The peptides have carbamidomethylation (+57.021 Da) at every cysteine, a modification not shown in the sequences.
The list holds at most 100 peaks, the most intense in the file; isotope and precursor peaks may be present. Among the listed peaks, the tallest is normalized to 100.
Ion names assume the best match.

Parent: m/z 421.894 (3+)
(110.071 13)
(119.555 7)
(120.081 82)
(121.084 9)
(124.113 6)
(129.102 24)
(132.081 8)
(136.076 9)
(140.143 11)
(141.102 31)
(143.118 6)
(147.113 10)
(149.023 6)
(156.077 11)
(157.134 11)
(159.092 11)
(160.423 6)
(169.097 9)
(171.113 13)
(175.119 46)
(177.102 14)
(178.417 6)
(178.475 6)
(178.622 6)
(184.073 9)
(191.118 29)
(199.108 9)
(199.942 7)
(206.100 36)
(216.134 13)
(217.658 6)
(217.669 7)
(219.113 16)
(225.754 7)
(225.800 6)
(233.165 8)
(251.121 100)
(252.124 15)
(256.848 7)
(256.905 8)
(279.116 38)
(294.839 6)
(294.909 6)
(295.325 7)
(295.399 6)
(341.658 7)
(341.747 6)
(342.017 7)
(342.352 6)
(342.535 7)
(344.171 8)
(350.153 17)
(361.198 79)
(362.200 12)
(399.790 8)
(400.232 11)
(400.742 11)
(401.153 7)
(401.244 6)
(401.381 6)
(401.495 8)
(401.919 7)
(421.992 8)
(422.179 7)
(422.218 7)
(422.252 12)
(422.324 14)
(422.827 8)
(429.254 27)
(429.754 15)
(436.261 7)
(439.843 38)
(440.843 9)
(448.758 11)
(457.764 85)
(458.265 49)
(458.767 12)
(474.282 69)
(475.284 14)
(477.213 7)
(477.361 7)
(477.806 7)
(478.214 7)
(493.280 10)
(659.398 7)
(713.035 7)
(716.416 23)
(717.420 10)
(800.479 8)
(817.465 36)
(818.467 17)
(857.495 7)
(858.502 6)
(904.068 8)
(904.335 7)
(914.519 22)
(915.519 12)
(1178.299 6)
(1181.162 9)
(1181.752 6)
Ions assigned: 251.121 [a2] | 457.764 [y6^2] | 120.081 [F immonium] | 361.198 [y2] | 474.282 [y3] | 458.265 [y6^2 M+1] | 175.119 [y1] | 279.116 [b2] | 817.465 [y5] | 141.102 [int(AP-28)] | 191.118 [int(FA-28)] | 716.416 [y4] | 914.519 [y6] | 350.153 [b3] | 818.467 [y5 M+1] | 219.113 [int(FA)] | 252.124 [a2 M+1] | 475.284 [y3 M+1] | 171.113 [int(PT-28)] | 458.767 [y6^2 M+2] | 362.200 [y2 M+1] | 915.519 [y6 M+1] | 400.232 [y5-18^2] | 159.092 [W immonium] | 448.758 [y6-18^2] | 493.280 [y7^2] | 717.420 [y4 M+1] | 121.084 [F immonium M+1] | 169.097 [int(AP)] | 199.108 [int(PT)] | 344.171 [y2-17]
Potential peptides:
* MFAPTK[+114.0429]IWR (confidence 0.99)
Modifications: a diglycine remnant of ubiquitin on K6; Backbone bonds with an ion: 7 of 8; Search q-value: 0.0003; Neutral mass: 1262.660 Da; Order not shown by the fragments: M1-F2

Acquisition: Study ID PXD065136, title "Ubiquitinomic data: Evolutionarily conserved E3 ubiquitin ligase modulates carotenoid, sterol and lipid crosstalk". Derived from Phaffia rhodozyma. Sample conditions: strain: CBS 6938; material: cells; time: 12 h culture; extract: K-ε-GG ubiquitin remnant peptide enrichment. Enzyme used for proteolysis: trypsin. Fragmentation was carried out by HCD, with Q Exactive HF-X as the instrument.